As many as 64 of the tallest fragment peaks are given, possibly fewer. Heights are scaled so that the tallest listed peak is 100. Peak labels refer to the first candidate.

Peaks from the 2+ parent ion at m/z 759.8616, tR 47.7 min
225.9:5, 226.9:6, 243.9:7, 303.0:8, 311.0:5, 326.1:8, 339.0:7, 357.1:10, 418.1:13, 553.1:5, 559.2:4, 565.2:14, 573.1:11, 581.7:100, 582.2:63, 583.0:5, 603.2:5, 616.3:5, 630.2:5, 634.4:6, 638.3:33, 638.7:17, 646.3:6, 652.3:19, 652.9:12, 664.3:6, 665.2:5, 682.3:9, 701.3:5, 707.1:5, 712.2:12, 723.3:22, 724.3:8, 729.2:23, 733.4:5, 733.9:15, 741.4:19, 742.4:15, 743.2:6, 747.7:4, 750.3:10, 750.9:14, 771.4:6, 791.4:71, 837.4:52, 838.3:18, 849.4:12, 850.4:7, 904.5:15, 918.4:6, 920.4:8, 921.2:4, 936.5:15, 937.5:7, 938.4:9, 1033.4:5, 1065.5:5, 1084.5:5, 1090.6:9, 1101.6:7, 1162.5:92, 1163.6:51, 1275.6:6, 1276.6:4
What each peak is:
226.9  b2-NH3
339.0  b3-H2O
357.1  b3
418.1  y4
565.2  b5-H2O
581.7  y11^2+
634.4  y6-H2O
638.3  y12^2+
652.3  y6
664.3  b6-H2O
682.3  b6
723.3  y7
724.3  y7 M+1
750.9  prec-H2O^2+
837.4  y8
838.3  y8 M+1
849.4  b8-H2O
918.4  y9-H2O
920.4  b9-H2O
936.5  y9
937.5  y9 M+1
938.4  b9
1065.5  y10
1084.5  b10-NH3
1101.6  b10
1162.5  y11
1163.6  y11 M+1
1275.6  y12
1276.6  y12 M+1
Putative peptide: ENLPEVNAAYDAGR
Reliability: 99%
PTMs: none
Chemical formula: C64H99N19O24
Theoretical neutral mass: 1517.7110 Da
Precursor mass error: -1.6 ppm
Backbone bonds with an ion: 9 of 13
Precursor neutral mass: 1517.709 Da
Termini: one end was not made by the enzyme

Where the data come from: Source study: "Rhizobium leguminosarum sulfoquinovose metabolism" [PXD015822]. The sample under study is from Rhizobium cf. leguminosarum. Protease for the digest: trypsin. Mass spectrometer: LTQ Orbitrap Elite. Fragmentation method: CID. The fragment scans are low resolution (about ±0.5 m/z).